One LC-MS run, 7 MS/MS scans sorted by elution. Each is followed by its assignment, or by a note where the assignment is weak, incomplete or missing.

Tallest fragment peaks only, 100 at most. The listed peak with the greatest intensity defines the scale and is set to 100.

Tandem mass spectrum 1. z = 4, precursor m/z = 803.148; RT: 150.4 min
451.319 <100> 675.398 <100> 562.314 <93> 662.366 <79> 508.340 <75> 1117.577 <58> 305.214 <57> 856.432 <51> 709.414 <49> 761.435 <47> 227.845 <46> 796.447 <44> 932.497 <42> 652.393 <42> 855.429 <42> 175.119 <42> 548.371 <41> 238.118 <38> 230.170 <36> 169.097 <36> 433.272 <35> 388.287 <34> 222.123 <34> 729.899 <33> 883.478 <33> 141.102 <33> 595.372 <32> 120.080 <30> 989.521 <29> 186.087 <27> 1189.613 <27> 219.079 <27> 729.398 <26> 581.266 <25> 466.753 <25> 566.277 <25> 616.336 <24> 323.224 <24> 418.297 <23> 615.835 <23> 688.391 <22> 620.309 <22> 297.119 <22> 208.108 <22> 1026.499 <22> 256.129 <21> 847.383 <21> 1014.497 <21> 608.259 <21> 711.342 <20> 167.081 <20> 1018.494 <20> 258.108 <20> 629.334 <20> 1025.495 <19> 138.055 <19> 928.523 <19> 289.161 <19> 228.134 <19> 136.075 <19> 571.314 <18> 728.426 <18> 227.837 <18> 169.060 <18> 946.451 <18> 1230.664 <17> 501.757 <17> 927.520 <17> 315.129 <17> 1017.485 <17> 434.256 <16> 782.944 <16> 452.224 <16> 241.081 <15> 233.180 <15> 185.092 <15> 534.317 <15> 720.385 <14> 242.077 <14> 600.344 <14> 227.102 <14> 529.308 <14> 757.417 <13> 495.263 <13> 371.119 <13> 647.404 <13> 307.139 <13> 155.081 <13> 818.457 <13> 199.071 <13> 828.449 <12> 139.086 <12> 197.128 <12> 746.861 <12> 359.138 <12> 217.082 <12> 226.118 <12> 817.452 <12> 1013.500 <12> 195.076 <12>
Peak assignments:
y1 451.32
y2 508.34
y3 595.37
y4 652.39
y5 709.41
y6 796.45
y7 883.48
b1 433.27
b2 562.31
b3 675.40
b5 932.50
b6 989.52
b7 1117.58
b8 1230.66
a2 534.32
a3 647.40
internal PAS-H2O 238.12
internal PAS 256.13
internal QEG-H2O 297.12
internal QEG 315.13
whole tag 305.21
Peptide call: [TMTpro]-QEIQEGQINIAM[Oxidation]ASASS[Phospho]PASSGGSGK[TMTpro] [0.55]; [TMTpro]-QEIQEGQINIAM[Oxidation]AS[Phospho]ASSPASSGGSGK[TMTpro] [0.20]; [TMTpro]-QEIQEGQINIAM[Oxidation]ASAS[Phospho]SPASSGGSGK[TMTpro] [0.20]
Too few site-determining ions to place the modification firmly.
Measured neutral mass: 3208.563 Da

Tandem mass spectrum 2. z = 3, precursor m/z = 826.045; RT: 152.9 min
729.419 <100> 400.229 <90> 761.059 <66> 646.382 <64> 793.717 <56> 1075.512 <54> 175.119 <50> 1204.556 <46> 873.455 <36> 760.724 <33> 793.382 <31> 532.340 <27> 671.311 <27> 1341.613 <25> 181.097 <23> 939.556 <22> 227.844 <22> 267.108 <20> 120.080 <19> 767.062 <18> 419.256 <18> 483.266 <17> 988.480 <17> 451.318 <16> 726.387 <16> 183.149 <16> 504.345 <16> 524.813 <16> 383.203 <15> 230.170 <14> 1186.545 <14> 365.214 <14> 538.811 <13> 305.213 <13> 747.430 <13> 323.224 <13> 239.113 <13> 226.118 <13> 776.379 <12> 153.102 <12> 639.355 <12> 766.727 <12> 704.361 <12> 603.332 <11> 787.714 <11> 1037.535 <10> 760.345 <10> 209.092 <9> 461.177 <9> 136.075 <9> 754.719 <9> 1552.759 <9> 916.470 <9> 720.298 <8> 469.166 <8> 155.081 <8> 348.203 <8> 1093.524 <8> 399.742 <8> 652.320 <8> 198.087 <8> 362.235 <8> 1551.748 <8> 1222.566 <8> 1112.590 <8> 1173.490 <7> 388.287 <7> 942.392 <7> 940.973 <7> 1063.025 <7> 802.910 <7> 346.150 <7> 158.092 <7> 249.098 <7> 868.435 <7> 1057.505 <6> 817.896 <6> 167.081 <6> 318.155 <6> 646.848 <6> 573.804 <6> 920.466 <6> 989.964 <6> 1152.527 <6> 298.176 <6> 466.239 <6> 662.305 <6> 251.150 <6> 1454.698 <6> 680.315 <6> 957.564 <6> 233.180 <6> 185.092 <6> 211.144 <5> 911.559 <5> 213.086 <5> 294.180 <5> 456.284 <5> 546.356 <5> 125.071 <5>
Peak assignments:
y1 175.12
y3 400.23
y5 680.32
y10 1173.49
y12 2+ 720.30
b1 362.24
b2 419.26
b3 532.34
b4 646.38
b7 1037.54
b9 2+ 652.32
y1-NH3 158.09
y3-NH3 383.20
y4-H3PO4 483.27
y5-H2O 662.31
y6-H3PO4 639.36
y7-H3PO4 726.39
y8-H3PO4 873.46
y9-H3PO4 988.48
y10-H3PO4 1075.51
y11-H3PO4 1204.56
y12-H3PO4 1341.61
y12-H3PO4 2+ 671.31
y13-H3PO4 1454.70
y14-H3PO4 1551.75
y14-H3PO4 2+ 776.38
b5-H3PO4 729.42
b7-H3PO4 939.56
b8-H3PO4 2+ 538.81
b9-H3PO4 2+ 603.33
b10-H3PO4 2+ 646.85
b11-H3PO4 2+ 704.36
b16-H3PO4 2+ 989.96
a3 504.35
precursor-H3PO4 3+ 793.38
internal PL-CO 183.15
internal PL 211.14
internal PQ 226.12
internal HE-CO 239.11
internal HE-H2O 249.10
internal LH 251.15
internal HE 267.11
internal PLH 348.20
internal HESD 469.17
imm F 120.08
whole tag 305.21
precursor-H3PO4 3+ M+1 793.72
y14-H3PO4 M+1 1552.76
Peptide call: [TMTpro]-GGLNT[Phospho]PLHESDFSGVT[Phospho]PQR [0.99]
Molecular formula: C94[13C]7H161N27[15N]2O39P2
Monoisotopic mass: 2475.1157 Da
Measured neutral mass: 2475.113 Da

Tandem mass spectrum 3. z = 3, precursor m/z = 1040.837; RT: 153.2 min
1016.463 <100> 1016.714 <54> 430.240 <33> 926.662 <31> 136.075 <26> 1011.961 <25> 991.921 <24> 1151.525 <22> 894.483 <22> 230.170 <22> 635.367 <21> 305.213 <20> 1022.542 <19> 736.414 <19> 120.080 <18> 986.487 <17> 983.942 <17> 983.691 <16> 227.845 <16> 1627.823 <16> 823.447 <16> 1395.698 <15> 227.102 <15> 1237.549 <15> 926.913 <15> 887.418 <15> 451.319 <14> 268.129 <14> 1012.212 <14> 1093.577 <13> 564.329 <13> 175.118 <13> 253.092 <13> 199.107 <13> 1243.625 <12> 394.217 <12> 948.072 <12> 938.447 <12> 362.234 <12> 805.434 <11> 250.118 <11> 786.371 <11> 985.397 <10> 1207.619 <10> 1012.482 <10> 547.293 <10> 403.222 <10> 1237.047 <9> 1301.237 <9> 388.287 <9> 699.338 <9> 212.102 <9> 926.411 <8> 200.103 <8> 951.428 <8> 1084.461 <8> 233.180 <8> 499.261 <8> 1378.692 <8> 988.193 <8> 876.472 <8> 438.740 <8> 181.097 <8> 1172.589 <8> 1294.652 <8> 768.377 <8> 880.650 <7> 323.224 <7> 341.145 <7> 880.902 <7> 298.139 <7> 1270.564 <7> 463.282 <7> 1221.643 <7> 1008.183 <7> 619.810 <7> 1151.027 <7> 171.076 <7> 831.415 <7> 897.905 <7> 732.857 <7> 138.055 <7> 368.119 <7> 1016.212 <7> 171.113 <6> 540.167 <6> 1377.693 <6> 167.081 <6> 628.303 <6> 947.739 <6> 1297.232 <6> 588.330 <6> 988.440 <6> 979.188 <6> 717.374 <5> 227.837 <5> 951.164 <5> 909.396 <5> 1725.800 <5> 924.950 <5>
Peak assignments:
y1 175.12
y4 430.24
y9 985.40
y10 1084.46
y12 1270.56
y17 1725.80
b1 362.23
b2 463.28
b3 564.33
b4 635.37
b5 736.41
b6 823.45
b7 894.48
b8 1022.54
b9 1093.58
b10 1207.62
b11 1294.65
b12 1395.70
y5-H3PO4 499.26
y6-H3PO4 628.30
y7-H3PO4 699.34
y8-H3PO4 786.37
y9-H3PO4 887.42
y10-H3PO4 986.49
y12-H3PO4 1172.59
y13-H3PO4 1243.63
y17-H3PO4 1627.82
b6-H2O 805.43
b7-H2O 876.47
b12-H2O 1377.69
precursor-H3PO4 3+ 1008.18
whole tag 305.21
b12-H2O M+1 1378.69
Peptide call: [TMTpro]-GTTATSAQANSTPTSVASVVTSAES[Phospho]PASR [0.99]
Molecular formula: C118[13C]7H212N35[15N]2O53P
Monoisotopic mass: 3119.4944 Da
Measured neutral mass: 3119.489 Da

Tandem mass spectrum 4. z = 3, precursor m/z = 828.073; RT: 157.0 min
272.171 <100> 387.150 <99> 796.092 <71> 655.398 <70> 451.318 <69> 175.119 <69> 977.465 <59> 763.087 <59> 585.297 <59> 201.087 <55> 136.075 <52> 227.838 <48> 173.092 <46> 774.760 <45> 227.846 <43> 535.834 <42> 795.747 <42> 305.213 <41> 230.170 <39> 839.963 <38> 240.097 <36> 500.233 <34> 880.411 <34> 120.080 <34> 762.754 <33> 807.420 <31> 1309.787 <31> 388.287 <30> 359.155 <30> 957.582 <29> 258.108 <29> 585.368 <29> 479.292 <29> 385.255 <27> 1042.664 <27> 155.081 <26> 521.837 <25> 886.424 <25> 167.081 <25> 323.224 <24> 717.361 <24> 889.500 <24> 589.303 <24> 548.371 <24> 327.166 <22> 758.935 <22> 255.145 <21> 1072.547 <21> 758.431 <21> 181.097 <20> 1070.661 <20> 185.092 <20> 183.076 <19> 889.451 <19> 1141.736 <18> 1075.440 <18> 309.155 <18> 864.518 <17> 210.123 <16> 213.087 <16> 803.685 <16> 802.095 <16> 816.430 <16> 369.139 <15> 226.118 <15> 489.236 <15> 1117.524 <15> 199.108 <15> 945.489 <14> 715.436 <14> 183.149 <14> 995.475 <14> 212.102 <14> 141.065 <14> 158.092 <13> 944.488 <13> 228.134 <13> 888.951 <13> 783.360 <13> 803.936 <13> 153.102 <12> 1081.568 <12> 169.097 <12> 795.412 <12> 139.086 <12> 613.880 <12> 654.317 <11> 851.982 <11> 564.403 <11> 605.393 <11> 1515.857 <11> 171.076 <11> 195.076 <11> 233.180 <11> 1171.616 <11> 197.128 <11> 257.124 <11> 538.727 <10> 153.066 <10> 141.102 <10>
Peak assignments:
y1 175.12
y2 272.17
y5 585.30
y9 1075.44
b7 957.58
b7 2+ 479.29
b8 1070.66
b8 2+ 535.83
b9 2+ 585.37
b10 2+ 613.88
y1-NH3 158.09
y2-NH3 255.15
y6-H3PO4 654.32
y7-H3PO4 783.36
y8-H3PO4 880.41
y9-H3PO4 977.47
y9-H3PO4 2+ 489.24
b4-NH3 715.44
b11-H3PO4 1309.79
b11-H3PO4 2+ 655.40
a8 1042.66
precursor-H3PO4 3+ 795.41
internal PAG 226.12
whole tag 305.21
Peptide call: [TMTpro]-RASLPAGLVGT[Phospho]PPES[Phospho]PSEPR [0.98]
Molecular formula: C95[13C]7H171N27[15N]2O38P2
Monoisotopic mass: 2481.1991 Da
Measured neutral mass: 2481.197 Da

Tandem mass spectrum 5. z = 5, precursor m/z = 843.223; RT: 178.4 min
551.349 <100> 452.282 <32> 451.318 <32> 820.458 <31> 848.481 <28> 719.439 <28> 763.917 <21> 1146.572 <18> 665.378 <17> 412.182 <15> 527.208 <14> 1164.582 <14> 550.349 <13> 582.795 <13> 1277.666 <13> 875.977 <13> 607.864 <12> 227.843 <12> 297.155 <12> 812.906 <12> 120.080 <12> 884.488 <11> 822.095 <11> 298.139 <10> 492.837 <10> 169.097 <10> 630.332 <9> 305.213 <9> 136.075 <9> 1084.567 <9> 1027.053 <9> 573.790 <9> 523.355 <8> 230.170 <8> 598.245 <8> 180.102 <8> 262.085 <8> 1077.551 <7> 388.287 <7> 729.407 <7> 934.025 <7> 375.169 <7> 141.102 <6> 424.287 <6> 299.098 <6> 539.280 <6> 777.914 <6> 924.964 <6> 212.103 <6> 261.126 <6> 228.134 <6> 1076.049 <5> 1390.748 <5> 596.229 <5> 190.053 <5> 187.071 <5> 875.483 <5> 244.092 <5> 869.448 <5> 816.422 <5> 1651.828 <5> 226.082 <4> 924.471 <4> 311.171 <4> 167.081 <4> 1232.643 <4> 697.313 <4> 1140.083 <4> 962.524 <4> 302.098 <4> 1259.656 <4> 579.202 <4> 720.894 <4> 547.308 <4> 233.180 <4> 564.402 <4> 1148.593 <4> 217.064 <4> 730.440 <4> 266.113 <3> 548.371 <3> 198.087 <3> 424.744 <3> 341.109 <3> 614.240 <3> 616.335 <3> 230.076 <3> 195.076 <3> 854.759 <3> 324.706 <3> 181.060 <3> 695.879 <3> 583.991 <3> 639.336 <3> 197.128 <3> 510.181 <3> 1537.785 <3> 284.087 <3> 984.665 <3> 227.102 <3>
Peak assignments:
y1 451.32
y3 984.67
y3 2+ 492.84
y4 2+ 550.35
y5 2+ 607.86
b1 452.28
b2 551.35
b4 719.44
b5 848.48
b6 962.52
b7 1077.55
b8 1164.58
b9 1277.67
b10 1390.75
b11 1537.79
b12 1651.83
y10-NH3 2+ 924.47
b8-H2O 1146.57
b9-H2O 1259.66
a1 424.29
a2 523.36
internal PA-CO 141.10
internal PA 169.10
internal GE 187.07
internal VP 197.13
internal NP 212.10
internal EN-H2O 226.08
internal VQ 228.13
internal ND 230.08
internal EN 244.09
internal LM[Oxidation] 261.13
internal M[Oxidation]N 262.09
internal DGE-H2O 284.09
internal PAQ 297.16
internal PAE 298.14
internal DGE 302.10
internal LM[Oxidation]N 375.17
internal PAEN 412.18
internal PAEND 527.21
internal PAQDGE 598.25
internal PAENDS 614.24
imm F 120.08
whole tag 305.21
y10-NH3 2+ M+1 924.96
Peptide call: [TMTpro]-FVPAENDSILM[Oxidation]NPAQDGEVQLS[Phospho]QNDDK[TMTpro]TK[TMTpro] [0.99]
Molecular formula: C159[13C]21H291N40[15N]6O64PS
Monoisotopic mass: 4211.0915 Da
Measured neutral mass: 4211.079 Da

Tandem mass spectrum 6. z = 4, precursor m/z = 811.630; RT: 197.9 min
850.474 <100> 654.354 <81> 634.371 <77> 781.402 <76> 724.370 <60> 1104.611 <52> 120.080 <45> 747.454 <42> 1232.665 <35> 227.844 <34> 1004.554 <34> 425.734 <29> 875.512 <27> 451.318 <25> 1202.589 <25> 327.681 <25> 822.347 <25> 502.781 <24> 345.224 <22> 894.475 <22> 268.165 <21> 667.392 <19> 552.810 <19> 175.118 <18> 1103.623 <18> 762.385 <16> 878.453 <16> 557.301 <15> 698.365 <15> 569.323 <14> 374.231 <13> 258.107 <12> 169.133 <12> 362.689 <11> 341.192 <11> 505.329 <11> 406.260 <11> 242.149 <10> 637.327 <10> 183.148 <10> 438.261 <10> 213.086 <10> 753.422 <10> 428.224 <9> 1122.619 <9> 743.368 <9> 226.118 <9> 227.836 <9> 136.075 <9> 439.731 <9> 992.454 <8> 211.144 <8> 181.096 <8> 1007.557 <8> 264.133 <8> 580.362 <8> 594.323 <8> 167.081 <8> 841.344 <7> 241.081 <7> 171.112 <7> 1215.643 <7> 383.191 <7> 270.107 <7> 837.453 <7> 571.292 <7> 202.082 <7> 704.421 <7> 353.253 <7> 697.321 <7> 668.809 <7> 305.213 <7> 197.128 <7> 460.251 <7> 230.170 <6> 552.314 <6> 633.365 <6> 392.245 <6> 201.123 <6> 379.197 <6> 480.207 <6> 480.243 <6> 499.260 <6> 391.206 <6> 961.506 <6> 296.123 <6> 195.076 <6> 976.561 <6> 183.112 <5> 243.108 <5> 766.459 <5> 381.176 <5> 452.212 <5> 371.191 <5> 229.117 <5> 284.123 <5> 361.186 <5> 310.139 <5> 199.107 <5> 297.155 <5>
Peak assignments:
y1 175.12
y3 345.22
y4 460.25
y5 557.30
y6 654.35
y6 2+ 327.68
y7 753.42
y8 850.47
b1 406.26
b2 569.32
b3 698.37
y6-NH3 637.33
y9-NH3 961.51
b4-H3PO4 781.40
b5-H3PO4 878.45
internal PGL 268.17
internal PDA 284.12
internal PPD 310.14
internal PPDA 381.18
internal PGLD 383.19
internal PGLDP 480.24
imm F 120.08
imm Y 136.08
whole tag 305.21
Peptide call: [TMTpro]-TYET[Phospho]PPPS[Phospho]PGLDPTFSNQPVPPDAVR [0.90]
Molecular formula: C133[13C]7H214N32[15N]2O50P2
Monoisotopic mass: 3242.4899 Da
Measured neutral mass: 3242.491 Da

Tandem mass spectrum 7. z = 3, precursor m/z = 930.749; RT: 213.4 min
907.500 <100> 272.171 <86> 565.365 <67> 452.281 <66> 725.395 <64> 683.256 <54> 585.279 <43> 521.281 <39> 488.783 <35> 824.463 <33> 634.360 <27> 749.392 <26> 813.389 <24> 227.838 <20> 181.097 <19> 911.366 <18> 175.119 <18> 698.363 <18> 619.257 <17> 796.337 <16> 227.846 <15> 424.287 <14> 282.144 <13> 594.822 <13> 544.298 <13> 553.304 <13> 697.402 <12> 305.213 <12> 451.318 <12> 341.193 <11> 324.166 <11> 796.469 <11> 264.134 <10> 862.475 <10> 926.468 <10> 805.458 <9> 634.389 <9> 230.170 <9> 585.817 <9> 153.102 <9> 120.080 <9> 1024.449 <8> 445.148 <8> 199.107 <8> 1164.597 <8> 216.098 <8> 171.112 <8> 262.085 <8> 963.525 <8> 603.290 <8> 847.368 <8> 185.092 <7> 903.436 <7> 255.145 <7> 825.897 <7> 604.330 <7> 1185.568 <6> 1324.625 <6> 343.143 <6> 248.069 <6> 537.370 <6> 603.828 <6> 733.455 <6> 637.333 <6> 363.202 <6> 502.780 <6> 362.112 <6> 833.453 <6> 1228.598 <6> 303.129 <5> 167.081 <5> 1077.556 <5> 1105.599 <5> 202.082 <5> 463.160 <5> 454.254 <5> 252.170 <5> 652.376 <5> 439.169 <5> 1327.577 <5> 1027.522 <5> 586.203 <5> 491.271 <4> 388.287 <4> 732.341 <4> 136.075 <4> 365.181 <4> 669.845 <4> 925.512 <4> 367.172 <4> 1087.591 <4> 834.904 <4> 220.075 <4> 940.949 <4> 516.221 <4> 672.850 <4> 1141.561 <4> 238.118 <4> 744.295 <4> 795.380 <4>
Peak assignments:
y1 175.12
y2 272.17
y3 439.17
y4 586.20
y5 683.26
y6 796.34
y7 911.37
y8 1024.45
b1 452.28
b2 565.37
b3 725.40
b4 824.46
y2-NH3 255.15
y3-H3PO4 341.19
y5-H3PO4 585.28
y5-CH4SO 619.26
y6-H3PO4 698.36
y6-CH4SO 732.34
y7-H3PO4 813.39
y7-CH4SO 847.37
y8-H3PO4 926.47
y9-H3PO4 1027.52
y10-H3PO4 1141.56
y11-H3PO4 1228.60
b5-H3PO4 907.50
b7-H3PO4 1105.60
b7-H2O 1185.57
a1 424.29
a2 537.37
a3 697.40
a4 796.47
internal PT-CO 171.11
internal PT-H2O 181.10
internal PT 199.11
internal SN 202.08
internal NT 216.10
internal C[Carbamidomethyl]S-CO 220.08
internal C[Carbamidomethyl]S 248.07
internal TC[Carbamidomethyl] 262.09
internal SNT 303.13
internal C[Carbamidomethyl]SN 362.11
internal TC[Carbamidomethyl]SN 463.16
imm F 120.08
whole tag 305.21
Peptide call: [TMTpro]-FIC[Carbamidomethyl]VT[Phospho]PTTC[Carbamidomethyl]SNTIDLPM[Oxidation]S[Phospho]PR [0.98]
Molecular formula: C106[13C]7H187N27[15N]2O42P2S3
Monoisotopic mass: 2789.2201 Da
Measured neutral mass: 2789.225 Da

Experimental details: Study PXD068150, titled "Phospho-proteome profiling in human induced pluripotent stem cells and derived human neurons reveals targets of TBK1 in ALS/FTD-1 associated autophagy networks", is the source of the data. Sampled organism(s): Homo sapiens. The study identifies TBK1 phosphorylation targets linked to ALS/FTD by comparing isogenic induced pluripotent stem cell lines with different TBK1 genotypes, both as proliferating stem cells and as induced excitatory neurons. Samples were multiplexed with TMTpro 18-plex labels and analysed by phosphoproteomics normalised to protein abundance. Conditions of this sample: method: TMTpro 18-plex, Orbitrap HCD MS2. The proteins were cleaved with trypsin. Frag. method: HCD.